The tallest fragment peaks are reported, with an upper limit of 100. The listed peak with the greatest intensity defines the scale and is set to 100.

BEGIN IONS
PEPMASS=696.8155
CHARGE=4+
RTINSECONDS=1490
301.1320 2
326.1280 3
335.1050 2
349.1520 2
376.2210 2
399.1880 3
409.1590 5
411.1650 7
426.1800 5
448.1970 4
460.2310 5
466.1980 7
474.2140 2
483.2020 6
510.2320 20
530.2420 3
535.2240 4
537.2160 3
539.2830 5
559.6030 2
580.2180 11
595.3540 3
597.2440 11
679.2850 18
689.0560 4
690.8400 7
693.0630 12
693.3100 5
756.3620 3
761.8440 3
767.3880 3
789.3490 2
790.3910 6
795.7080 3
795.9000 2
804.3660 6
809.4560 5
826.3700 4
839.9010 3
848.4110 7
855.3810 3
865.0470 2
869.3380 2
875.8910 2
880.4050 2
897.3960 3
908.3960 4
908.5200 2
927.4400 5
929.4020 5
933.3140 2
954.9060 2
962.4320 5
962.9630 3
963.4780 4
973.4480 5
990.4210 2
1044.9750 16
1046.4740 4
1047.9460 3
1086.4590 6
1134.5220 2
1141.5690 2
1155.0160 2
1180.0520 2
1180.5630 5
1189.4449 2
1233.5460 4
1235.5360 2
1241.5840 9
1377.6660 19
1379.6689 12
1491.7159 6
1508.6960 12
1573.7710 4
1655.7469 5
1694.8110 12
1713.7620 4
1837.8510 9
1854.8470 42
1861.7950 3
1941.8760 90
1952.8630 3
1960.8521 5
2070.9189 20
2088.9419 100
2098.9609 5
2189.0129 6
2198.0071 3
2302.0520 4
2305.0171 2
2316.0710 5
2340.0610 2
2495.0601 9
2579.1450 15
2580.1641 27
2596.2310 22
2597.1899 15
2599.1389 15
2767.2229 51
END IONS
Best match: WQQ(-nh3)GNVFSC(cam)SVMHEALHNHYTQK
Reliability: speculative
Other contenders: WQ(-nh3)QGNVFSC(cam)SVMHEALHNHYTQK [speculative]; WQQGN(-nh3)VFSC(cam)SVMHEALHNHYTQK [speculative]
These differ only in where the modification sits.
Ion assignments, assuming the first:
2088.9419	y17
1941.8760	y16
1854.8470	y15
2580.1641	y22-H2O
2070.9189	y17-H2O
1377.6660	y11
679.2850	b6-NH3
1044.9750	y17^2
1694.8110	y14
1508.6960	y12
580.2180	b5-NH3
597.2440	b5
411.1650	QQ(-nh3)GN internal
790.3910	y6
483.2020	b4
539.2830	y4
929.4020	b16^2
962.4320	y16-H2O^2
927.4400	y7
426.1800	b3
1180.5630	y20^2 13C
2302.0520	y19
335.1050	SC(cam)S internal
376.2210	y3
1180.0520	y20^2
1235.5360	y21^2
301.1320	HY internal

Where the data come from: The sample comes from Homo sapiens. Proteolysis: trypsin. Instrument used: maXis.